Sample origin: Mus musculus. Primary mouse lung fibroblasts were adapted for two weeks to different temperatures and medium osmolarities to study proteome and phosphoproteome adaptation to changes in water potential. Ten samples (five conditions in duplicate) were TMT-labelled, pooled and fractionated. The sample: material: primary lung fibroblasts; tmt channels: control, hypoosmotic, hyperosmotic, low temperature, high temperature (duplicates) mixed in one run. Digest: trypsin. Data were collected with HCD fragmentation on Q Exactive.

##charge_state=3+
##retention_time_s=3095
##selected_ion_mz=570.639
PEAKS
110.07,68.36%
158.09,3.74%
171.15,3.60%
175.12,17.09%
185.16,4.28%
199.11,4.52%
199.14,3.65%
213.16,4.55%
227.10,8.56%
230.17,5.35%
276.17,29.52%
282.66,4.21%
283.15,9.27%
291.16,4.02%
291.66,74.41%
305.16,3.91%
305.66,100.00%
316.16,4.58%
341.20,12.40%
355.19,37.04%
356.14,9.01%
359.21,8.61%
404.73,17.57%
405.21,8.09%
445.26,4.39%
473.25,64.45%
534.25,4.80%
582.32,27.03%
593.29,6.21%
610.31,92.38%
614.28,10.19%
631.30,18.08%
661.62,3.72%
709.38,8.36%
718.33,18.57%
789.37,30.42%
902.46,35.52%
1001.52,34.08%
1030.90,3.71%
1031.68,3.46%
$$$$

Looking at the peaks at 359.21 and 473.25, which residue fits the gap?
It works out to 114.04, which fits asparagine (N) (residue mass 114.04).

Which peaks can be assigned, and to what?
y1 +R 175.12
y2 +T 276.17
y3 +E 405.21
y4 +E 534.25
y5 +P 631.30
y5 2+ 316.16
y6 +S 718.33
y7 +A 789.37
y8 +L 902.46
y9 +V 1001.52
b1 +(tmt)-E 359.21
b2 +N 473.25
b3 +H 610.31
b3 2+ 305.66
b4 +V 709.38
b4 2+ 355.19
b5 2+ +V 404.73
y1-NH3 158.09
y5-NH3 614.28
b3-NH3 593.29
a2 445.26
a3 582.32
int(VV-CO) 171.15
int(VL-CO) 185.16
int(PE-CO) 199.11
int(VV) 199.14
int(VL) 213.16
int(PE) 227.10
int(PEE) 356.14
imm(H) 110.07
cleaved tag 230.17

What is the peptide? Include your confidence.
- (tmt)-ENHVVLASPEETR	firm, 99%

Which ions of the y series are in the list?
y1, y2, y3, y4, y5, y6, y7, y8 and y9.

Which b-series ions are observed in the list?
b1, b2, b3, b4 and b5.

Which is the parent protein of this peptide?
Vasorin (Vasn, Q9CZT5), residues 316 to 328.